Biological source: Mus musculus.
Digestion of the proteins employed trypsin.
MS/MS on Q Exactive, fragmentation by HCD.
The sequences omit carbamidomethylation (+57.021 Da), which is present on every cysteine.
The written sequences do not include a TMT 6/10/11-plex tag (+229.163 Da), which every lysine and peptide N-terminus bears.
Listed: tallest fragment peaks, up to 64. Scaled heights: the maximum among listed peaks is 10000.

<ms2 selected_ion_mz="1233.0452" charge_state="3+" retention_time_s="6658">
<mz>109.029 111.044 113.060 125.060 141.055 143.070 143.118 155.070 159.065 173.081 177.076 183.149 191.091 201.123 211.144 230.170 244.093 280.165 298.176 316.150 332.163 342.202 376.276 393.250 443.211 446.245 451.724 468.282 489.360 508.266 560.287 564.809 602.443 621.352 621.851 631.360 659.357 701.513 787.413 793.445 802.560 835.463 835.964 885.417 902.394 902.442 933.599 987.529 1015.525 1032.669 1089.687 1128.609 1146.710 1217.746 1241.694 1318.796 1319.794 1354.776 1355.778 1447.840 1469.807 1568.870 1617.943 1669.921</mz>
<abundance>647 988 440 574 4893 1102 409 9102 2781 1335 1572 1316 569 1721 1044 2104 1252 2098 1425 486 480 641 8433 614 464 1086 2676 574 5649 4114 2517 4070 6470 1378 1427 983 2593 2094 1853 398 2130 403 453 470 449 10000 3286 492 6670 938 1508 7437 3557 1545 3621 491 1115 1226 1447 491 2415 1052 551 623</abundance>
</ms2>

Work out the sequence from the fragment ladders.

Precursor m/z 1233.0452, charge 3+, neutral mass 3696.114 Da.

y series, C-terminal residue first, counted from water plus a proton (19.018):
y1 376.276: +357.258 = K(+229.16)
y2 489.360: +113.084 = L/I
y3 602.443: +113.083 = L/I
y4 701.513: +99.070 = V
y5 802.560: +101.047 = T
y6 933.599: +131.039 = M
y7 1032.669: +99.070 = V
y8 1089.687: +57.018 = G
y9 1146.710: +57.023 = G
y10 1217.746: +71.036 = A
y11 1318.796: +101.050 = T
y12 1447.840: +129.044 = E
y14 1617.943: +170.103 = perhaps A + V, or G + L/I (order unknown)
Difference between MH+ and the last y ion: 2079.18 = a gap of unknown composition

Stepping through the b ions from the N-terminus, beginning from a proton (1.007):
b2 446.245: +445.238 = perhaps D + T, or E + S, after taking off the terminal +229.16 (order unknown)
b3 560.287: +114.042 = N
b4 659.357: +99.070 = V
b5 787.413: +128.056 = Q
b6 902.442: +115.029 = D
b7 1015.525: +113.083 = L/I
b8 1128.609: +113.084 = L/I
b9 1241.694: +113.085 = L/I
b10 1354.776: +113.082 = L/I
b11 1469.807: +115.031 = D
b12 1568.870: +99.063 = V
b13 1669.921: +101.051 = T

Across the two ladders, b 1669.921 to the complement of y 1617.943: 410.26 = a gap of unknown composition

That gives [gap 445.238]NVQDLLLLDVT[gap 410.26][gap 170.103]ETAGGVMTVLLK; these steps do not settle the rest. Read L as L or I.

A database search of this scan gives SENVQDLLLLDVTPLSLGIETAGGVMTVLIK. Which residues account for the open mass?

Gap 445.238 -> (tmt)-SE (445.238)
Gap 410.26 -> PLSL (410.253)
Gap 170.103 -> GI (170.106)
The peptide's calculated mass is 3696.104 Da.

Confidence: 99%
Ion assignments: internal PL-28 = 183.149; internal VT = 201.123; internal PL = 211.144; tag ion = 230.170; internal EN = 244.093; internal VTP-18 = 280.165; internal VTP = 298.176; internal DVT = 316.150; internal VMT = 332.163; internal DLL = 342.202; y1 = 376.276; b2 = 446.245; internal PLSLG = 468.282; y2 = 489.360; b3 = 560.287; y3 = 602.443; a4 = 631.360; b4 = 659.357; y4 = 701.513; b5 = 787.413; y5 = 802.560; b6-17 = 885.417; b6 = 902.442; y6 = 933.599; a7 = 987.529; b7 = 1015.525; y7 = 1032.669; y8 = 1089.687; b8 = 1128.609; y9 = 1146.710; y10 = 1217.746; b9 = 1241.694; y11 = 1318.796; b10 = 1354.776; b10+i = 1355.778; y12 = 1447.840; b11 = 1469.807; b12 = 1568.870; y14 = 1617.943; b13 = 1669.921